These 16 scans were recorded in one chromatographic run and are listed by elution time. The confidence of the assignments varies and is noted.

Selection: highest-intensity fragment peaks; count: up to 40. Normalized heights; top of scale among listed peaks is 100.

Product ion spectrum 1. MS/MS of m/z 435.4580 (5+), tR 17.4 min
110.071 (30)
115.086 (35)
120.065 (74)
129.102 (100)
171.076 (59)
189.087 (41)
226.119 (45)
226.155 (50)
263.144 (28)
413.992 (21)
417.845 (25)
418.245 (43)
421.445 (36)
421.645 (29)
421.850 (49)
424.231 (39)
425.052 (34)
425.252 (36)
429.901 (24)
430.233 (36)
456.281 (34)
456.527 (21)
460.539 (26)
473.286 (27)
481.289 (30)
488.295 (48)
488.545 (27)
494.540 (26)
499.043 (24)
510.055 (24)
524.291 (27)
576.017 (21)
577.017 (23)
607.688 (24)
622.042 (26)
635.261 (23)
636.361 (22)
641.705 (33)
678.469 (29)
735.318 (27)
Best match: no reliable match

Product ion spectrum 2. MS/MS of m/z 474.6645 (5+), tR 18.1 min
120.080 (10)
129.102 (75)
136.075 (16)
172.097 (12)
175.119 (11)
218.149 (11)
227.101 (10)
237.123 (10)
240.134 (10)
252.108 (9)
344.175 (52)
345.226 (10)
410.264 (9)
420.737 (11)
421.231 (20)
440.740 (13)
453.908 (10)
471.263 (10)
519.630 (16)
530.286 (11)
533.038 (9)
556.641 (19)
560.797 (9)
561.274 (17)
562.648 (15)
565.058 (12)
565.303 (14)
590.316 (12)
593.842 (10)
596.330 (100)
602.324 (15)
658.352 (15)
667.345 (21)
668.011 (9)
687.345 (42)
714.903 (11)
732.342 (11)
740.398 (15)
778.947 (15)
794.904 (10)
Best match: unknown

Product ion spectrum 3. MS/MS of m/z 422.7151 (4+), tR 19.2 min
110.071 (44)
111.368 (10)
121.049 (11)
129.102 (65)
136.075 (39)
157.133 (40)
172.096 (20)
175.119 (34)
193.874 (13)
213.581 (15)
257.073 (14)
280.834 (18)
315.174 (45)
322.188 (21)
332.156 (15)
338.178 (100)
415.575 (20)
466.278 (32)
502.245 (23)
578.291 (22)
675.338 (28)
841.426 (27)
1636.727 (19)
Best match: not identified

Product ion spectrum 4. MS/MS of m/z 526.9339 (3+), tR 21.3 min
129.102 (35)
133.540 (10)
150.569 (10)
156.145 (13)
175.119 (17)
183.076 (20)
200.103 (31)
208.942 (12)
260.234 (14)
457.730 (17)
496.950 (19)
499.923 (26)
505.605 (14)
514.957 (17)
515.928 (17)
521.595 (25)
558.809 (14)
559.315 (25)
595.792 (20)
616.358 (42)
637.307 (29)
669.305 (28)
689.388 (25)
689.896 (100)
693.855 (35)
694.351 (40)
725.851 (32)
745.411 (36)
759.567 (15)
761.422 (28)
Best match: not identified

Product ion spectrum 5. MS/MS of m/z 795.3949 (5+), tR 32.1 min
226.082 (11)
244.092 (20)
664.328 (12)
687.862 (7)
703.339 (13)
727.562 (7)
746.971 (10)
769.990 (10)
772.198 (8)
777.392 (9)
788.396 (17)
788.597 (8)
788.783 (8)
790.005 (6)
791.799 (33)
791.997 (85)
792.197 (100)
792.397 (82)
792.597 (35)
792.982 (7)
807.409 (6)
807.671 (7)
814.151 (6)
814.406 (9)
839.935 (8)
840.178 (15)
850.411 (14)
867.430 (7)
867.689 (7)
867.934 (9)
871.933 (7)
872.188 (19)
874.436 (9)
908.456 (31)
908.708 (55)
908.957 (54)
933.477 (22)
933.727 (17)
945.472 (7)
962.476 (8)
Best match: unassigned

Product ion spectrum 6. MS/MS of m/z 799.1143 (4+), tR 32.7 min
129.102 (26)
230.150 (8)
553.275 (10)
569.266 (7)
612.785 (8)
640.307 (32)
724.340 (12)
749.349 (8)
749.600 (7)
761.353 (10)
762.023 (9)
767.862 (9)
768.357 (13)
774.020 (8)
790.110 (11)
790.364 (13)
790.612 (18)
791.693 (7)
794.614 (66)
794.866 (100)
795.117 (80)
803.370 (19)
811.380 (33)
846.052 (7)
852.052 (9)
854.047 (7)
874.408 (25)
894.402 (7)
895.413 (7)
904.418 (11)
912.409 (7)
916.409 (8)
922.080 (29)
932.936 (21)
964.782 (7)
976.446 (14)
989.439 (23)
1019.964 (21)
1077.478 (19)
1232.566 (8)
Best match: unidentified

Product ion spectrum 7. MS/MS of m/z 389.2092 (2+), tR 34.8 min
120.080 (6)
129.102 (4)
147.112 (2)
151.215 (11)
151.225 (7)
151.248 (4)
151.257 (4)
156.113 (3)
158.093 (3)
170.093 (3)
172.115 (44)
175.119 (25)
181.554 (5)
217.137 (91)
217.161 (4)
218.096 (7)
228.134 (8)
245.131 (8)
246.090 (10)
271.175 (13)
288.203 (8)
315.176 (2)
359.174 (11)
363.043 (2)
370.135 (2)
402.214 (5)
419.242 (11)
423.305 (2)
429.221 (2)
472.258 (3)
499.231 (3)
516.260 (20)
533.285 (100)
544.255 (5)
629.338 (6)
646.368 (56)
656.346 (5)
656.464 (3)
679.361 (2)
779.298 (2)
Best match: no peptide assigned

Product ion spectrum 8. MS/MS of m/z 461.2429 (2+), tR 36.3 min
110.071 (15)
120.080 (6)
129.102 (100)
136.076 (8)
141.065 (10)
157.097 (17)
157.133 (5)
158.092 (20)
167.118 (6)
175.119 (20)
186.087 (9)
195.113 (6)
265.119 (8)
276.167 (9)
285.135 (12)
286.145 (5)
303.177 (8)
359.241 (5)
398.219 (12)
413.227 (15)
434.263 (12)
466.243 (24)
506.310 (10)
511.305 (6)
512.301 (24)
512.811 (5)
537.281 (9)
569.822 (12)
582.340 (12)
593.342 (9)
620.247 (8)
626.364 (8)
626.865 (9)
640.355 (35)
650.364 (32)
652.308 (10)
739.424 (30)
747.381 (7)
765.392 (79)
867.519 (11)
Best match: none found
Seems to contain ions of: FHLIAM[Oxidation]DAYQR (3+, m/z 460.90): 175.119 is y1, 285.135 is b2, 303.177 is y2, 398.219 is b3, 466.243 is y3, 511.305 is b4, 537.281 is y4, 582.340 is b5, 652.308 is y5

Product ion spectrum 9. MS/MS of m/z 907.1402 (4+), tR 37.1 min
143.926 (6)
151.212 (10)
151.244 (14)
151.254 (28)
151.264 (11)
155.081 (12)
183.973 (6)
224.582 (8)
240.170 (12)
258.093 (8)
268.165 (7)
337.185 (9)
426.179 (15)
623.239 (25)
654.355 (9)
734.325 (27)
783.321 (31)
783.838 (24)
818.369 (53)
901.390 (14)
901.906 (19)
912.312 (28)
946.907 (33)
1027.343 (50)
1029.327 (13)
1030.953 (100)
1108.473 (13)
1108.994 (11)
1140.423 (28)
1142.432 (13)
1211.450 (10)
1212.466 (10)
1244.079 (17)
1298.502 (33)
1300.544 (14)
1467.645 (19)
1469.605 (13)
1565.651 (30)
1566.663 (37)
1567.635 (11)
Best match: no confident match

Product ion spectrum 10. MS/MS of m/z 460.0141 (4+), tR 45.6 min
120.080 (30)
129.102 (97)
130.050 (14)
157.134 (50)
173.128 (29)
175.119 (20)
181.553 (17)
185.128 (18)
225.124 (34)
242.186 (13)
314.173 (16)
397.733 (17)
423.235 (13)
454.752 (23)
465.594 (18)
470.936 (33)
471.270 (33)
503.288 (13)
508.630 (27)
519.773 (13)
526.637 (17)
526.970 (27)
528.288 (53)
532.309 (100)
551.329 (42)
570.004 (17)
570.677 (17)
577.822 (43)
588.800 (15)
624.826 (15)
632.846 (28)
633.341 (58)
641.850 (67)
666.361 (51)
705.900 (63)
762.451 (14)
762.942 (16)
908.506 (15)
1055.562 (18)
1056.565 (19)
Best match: none found

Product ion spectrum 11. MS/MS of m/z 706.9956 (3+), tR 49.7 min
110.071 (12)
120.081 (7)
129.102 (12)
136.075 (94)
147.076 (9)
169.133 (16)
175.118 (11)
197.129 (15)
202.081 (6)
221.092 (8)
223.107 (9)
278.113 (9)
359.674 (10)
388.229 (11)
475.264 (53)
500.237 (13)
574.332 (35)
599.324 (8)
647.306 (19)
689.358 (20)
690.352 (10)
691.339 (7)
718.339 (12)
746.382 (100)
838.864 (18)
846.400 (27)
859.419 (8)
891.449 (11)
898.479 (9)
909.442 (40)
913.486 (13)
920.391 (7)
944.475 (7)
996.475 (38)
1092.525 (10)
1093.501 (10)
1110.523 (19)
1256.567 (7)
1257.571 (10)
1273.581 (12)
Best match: no confident match

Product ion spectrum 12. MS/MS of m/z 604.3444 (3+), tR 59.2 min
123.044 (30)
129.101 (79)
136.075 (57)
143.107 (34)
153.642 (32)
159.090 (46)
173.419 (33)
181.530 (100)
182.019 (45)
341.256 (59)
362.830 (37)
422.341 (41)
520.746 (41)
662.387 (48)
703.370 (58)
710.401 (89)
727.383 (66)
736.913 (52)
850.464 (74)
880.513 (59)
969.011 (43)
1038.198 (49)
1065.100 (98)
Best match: unknown

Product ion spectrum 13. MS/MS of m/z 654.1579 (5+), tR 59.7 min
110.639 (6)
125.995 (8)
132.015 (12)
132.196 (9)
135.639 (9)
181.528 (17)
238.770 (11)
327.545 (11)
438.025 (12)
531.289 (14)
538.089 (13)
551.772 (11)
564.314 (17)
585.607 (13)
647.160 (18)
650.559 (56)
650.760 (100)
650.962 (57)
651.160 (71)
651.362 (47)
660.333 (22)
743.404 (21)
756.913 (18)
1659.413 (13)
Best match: unidentified

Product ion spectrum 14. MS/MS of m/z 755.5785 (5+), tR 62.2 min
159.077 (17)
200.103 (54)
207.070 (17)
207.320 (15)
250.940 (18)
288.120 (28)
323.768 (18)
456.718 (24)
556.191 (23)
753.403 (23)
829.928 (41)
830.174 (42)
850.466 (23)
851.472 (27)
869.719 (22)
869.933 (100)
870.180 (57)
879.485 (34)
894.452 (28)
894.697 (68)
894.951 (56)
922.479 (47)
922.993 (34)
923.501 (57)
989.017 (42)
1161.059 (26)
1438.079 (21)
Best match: AQVC[Carbamidomethyl]GGFILHEAVAPEC[Carbamidomethyl]LRLGDQVQLHVDEAWR (60%); or none of these (40%)
Peaks accounted for: 200.103 is b2, 456.718 is y7^2, 1161.059 is y19^2

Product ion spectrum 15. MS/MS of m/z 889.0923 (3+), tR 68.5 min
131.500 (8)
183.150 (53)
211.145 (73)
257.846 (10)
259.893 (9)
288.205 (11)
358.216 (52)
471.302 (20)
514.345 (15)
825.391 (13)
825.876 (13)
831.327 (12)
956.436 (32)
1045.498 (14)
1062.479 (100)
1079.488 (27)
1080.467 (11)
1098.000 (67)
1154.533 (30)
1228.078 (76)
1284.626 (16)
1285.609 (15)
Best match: none found

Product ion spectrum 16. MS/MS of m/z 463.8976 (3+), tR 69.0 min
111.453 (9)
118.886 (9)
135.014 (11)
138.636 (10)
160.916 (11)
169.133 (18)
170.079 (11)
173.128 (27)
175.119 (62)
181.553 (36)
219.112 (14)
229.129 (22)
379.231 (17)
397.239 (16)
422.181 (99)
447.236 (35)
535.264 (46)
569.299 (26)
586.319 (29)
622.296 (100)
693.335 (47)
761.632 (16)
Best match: no peptide assigned

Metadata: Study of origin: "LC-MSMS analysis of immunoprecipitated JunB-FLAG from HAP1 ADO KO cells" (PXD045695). The material is from Homo sapiens. The proteins underwent trypsin digestion. Spectra from Orbitrap Eclipse, fragmentation method HCD.